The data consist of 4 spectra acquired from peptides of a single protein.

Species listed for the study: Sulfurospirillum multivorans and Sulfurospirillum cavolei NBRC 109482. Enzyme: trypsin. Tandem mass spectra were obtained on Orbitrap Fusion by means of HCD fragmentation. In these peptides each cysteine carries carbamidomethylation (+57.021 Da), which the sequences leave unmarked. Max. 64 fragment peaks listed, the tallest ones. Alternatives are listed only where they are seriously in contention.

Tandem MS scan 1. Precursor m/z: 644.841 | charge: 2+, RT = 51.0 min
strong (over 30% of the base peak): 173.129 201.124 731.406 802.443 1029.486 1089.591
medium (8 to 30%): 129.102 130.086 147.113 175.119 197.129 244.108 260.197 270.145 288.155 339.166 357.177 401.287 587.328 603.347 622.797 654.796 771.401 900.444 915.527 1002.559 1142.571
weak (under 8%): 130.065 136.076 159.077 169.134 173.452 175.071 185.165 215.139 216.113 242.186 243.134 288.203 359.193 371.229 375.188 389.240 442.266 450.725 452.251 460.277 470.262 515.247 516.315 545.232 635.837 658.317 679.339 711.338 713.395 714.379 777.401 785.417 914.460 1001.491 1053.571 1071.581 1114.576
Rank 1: DASRDLLEELK (confidence 99%)
Peak assignments: y1-18 = 129.102, y1-17 = 130.086, y1 = 147.113, a2 = 159.077, y2-18 = 242.186, y2 = 260.197, y3-18 = 371.229, y3 = 389.240, b8^2 = 450.725, b9^2 = 515.247, b5 = 545.232, y10^2 = 587.328, precursor-18^2 = 635.837, b6 = 658.317, b7 = 771.401, b8 = 900.444, a9 = 1001.491, b9 = 1029.486, a10 = 1114.576, b10 = 1142.571
Probably mixed in: SISSLAQSDILR [z=2] - y1 = 175.119, b2 = 201.124, b3 = 288.155, y2 = 288.203, b4 = 375.188, y3 = 401.287, y4 = 516.315, y5 = 603.347, y6 = 731.406, y7 = 802.443, y8 = 915.527, y9 = 1002.559, y10 = 1089.591

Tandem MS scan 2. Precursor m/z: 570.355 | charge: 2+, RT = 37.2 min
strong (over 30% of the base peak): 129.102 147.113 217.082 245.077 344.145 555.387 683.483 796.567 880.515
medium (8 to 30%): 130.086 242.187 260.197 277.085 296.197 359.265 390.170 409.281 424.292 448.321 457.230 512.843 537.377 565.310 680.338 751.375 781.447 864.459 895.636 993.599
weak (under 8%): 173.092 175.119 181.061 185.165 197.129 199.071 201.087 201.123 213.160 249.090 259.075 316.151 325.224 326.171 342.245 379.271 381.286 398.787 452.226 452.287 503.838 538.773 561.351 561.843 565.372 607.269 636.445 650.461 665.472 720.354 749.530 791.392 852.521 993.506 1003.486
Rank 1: DEVLKPVVIK (confidence 99%)
Peak assignments: y1-18 = 129.102, y1-17 = 130.086, y1 = 147.113, int VL-28 = 185.165, int PV = 197.129, int VL = 213.160, a2 = 217.082, y2-18 = 242.187, b2 = 245.077, y2 = 260.197, int PVV = 296.197, a3 = 316.151, int KPV = 325.224, y6^2 = 342.245, b3 = 344.145, y3 = 359.265, y7^2 = 398.787, int PVVI = 409.281, int KPVV = 424.292, y8^2 = 448.321, b4 = 457.230, y9-18^2 = 503.838, y9^2 = 512.843, y5 = 555.387, precursor-18^2 = 561.351, precursor-17^2 = 561.843, y6 = 683.483, b7 = 781.447, y7 = 796.567, a8 = 852.521, b8 = 880.515, y8 = 895.636, b9 = 993.599

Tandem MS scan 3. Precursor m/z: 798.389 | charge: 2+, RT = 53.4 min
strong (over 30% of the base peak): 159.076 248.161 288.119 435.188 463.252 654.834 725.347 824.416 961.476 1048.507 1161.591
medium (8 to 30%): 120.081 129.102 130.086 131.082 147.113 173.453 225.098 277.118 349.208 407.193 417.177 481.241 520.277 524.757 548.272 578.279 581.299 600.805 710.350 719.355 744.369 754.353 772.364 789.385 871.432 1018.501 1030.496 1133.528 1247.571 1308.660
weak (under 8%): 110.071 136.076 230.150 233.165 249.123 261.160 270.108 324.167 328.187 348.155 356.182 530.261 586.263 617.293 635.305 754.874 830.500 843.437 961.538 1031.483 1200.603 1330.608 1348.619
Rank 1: SAEFLSHVFDNTTK (confidence 99%)
Peak assignments: immonium H = 110.071, immonium F = 120.081, y1-18 = 129.102, y1-17 = 130.086, a2 = 131.082, y1 = 147.113, b2 = 159.076, int SH = 225.098, y2-18 = 230.150, int FL-28 = 233.165, y2 = 248.161, int EF-28 = 249.123, int FL = 261.160, b3-18 = 270.108, int EF = 277.118, b3 = 288.119, int SHV = 324.167, int AEF = 348.155, y3 = 349.208, a4 = 407.193, b4-18 = 417.177, b4 = 435.188, y4 = 463.252, y8^2 = 481.241, a5 = 520.277, y9^2 = 524.757, b5-18 = 530.261, b5 = 548.272, y5 = 578.279, y10^2 = 581.299, b6-18 = 617.293, b6 = 635.305, y11^2 = 654.834, y12-18^2 = 710.350, y12^2 = 719.355, y6 = 725.347, a7 = 744.369, b7-18 = 754.353, y13^2 = 754.874, b7 = 772.364, precursor-18^2 = 789.385, y7 = 824.416, a8 = 843.437, b8 = 871.432, y8 = 961.476, b9 = 1018.501, y9-18 = 1030.496, y9-17 = 1031.483, y9 = 1048.507, b10 = 1133.528, y10 = 1161.591, b11 = 1247.571, y11 = 1308.660, b12-18 = 1330.608, b12 = 1348.619

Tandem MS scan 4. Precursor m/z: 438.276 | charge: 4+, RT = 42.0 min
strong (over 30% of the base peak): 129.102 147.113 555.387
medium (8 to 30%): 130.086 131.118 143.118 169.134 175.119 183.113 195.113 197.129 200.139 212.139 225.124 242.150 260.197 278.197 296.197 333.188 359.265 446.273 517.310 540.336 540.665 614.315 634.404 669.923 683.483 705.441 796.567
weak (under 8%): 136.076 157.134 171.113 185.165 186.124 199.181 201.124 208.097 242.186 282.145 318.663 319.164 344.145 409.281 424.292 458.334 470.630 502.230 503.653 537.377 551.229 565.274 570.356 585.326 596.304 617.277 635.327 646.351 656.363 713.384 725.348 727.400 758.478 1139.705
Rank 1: IQVAAKDEVLKPVVIK (confidence 99%)
Peak assignments: y1-18 = 129.102, y1-17 = 130.086, y1 = 147.113, b2-17 = 225.124, b2 = 242.150, y2-18 = 242.186, y2 = 260.197, y5^2 = 278.197, int PVV = 296.197, int DEV = 344.145, y3 = 359.265, int PVVI = 409.281, int KPVV = 424.292, y4 = 458.334, y13^3 = 470.630, y14^3 = 503.653, y5 = 555.387, y10^2 = 570.356, y11^2 = 634.404, y12^2 = 669.923, y6 = 683.483, y13^2 = 705.441, y7 = 796.567, y10 = 1139.705
Probably mixed in: CDKFIEALGTR [z=3] - y1 = 175.119, y3 = 333.188, y4 = 446.273, y5 = 517.310, b4 = 551.229, y6 = 646.351

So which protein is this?
Peptidyl-prolyl cis-trans isomerase (SMUL_2042, A0AA86APA5, Sulfurospirillum multivorans).

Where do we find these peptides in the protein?
IQVAAKDEVLKPVVIK (314-329), DEVLKPVVIK (320-329), DASRDLLEELK (354-364), SAEFLSHVFDNTTK (403-416).

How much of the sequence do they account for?
Covered residues: 41/482 (9%).